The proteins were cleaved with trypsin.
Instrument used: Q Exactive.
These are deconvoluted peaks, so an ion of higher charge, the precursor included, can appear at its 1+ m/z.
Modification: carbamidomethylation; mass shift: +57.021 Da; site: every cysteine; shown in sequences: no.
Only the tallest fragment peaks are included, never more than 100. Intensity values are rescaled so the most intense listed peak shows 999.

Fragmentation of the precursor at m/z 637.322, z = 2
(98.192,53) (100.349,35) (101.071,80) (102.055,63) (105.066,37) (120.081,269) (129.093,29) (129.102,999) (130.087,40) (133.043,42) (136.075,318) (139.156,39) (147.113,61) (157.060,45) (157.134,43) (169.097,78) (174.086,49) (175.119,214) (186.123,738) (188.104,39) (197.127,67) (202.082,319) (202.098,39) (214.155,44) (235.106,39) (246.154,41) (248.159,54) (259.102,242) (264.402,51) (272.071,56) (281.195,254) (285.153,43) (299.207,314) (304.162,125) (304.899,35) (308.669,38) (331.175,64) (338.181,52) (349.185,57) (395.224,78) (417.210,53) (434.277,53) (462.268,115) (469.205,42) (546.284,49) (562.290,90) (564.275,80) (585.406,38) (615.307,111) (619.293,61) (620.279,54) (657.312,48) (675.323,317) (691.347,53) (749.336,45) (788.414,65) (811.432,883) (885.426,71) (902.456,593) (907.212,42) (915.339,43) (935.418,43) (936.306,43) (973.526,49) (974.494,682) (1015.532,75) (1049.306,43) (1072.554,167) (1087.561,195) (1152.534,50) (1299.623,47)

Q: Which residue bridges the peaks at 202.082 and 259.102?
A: That is a gap of 57.020, so it matches glycine (G) (residue mass 57.021).

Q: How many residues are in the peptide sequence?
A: A total of 11 residues.

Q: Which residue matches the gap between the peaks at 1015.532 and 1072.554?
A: Subtraction gives 57.022, which matches the residue mass of glycine (G) (57.021).

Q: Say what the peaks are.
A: 902.46 (y7), 202.08 (b2), 675.32 (y5), 259.10 (b3), 175.12 (y1), 1072.55 (y9), 304.16 (y2), 1015.53 (y8), 885.43 (y7-17), 788.41 (y6), 102.06 (imm. E), 174.09 (a2), 546.28 (y4), 657.31 (y5-18), 285.15 (internal-GIN), 469.21 (b5-17)

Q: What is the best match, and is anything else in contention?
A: NSGINIEIEER 0.99

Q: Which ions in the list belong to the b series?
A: b2 and b3.

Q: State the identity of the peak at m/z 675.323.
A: m/z 675.323 is y5: the last 5 residues (EIEER), charge 1+.

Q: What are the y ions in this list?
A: y1, y2, y4, y5, y6, y7, y8 and y9.